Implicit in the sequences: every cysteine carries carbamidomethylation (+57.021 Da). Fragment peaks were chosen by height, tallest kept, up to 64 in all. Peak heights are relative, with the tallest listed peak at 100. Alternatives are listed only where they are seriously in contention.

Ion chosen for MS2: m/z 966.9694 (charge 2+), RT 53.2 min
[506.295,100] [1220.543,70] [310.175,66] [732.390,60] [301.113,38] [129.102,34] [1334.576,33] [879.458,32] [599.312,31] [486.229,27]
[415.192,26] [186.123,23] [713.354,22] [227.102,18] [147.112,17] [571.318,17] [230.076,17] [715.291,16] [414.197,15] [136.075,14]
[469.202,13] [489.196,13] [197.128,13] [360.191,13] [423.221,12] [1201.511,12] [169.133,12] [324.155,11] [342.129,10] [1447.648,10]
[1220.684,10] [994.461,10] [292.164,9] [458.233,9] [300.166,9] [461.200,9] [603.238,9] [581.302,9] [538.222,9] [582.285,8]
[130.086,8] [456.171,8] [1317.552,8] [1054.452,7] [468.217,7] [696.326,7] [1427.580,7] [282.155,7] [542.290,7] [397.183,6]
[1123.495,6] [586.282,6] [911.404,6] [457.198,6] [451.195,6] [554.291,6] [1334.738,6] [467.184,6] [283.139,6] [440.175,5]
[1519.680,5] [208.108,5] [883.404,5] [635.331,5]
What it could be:
* GKNDAINPEDFPEPVYK: 99%
Modifications: none; Calculated mass: 1931.9265 Da; Bonds covered: 11 of 16; From protein: 1-phosphatidylinositol 4,5-bisphosphate phosphodiesterase beta-2 (PLCB2, Q00722); Organism: Homo sapiens; Neutral mass: 1931.924 Da
Annotation: 129.102 = y_1-H2O, 130.086 = y_1-NH3, 136.075 = imm. Y, 147.112 = y_1, 169.133 = internal PV-CO, 186.123 = b_2, 197.128 = internal PV, 227.102 = internal PE, 230.076 = internal ND, 282.155 = b_3-H2O, 283.139 = b_3-NH3, 292.164 = y_2-H2O, 300.166 = b_3, 301.113 = internal NDA, 310.175 = y_2, 324.155 = internal PEP, 342.129 = internal PED, 360.191 = internal PVY, 397.183 = b_4-H2O, 414.197 = internal NDAI, 415.192 = b_4, 423.221 = internal PEPV, 456.171 = internal NPED, 458.233 = a_5, 468.217 = b_5-H2O, 469.202 = b_5-NH3, 486.229 = b_5, 489.196 = internal PEDF, 506.295 = y_4, 571.318 = a_6, 581.302 = b_6-H2O, 582.285 = b_6-NH3, 586.282 = internal PEPVY, 599.312 = b_6, 696.326 = b_7-NH3, 713.354 = b_7, 715.291 = internal PEDFPE, 732.390 = y_6, 879.458 = y_7

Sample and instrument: The origin of the sample is Homo sapiens. Sample conditions: clinical group: histologically normal; time: adult; material: CD8+ T cells; extract: basic reversed-phase peptide fractionation; method: basic reversed-phase fractionation, LTQ Orbitrap Elite; fraction: 25. The protein sample was treated with trypsin for digestion. Ion dissociation was performed by HCD.